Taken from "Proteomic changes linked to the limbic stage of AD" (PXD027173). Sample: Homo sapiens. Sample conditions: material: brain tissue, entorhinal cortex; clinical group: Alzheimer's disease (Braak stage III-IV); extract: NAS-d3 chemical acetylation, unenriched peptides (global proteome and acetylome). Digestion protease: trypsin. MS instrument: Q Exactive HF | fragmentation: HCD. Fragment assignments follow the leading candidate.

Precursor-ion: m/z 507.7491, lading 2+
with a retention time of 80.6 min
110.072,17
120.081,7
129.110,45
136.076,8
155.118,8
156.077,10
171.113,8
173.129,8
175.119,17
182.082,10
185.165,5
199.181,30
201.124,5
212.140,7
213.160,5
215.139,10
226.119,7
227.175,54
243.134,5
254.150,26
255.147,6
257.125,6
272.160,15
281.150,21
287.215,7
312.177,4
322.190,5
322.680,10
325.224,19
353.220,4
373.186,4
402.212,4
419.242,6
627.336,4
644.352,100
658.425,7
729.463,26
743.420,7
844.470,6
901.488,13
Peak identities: -
Proposed sequence: not identified
Neutral mass: 1013.484 Da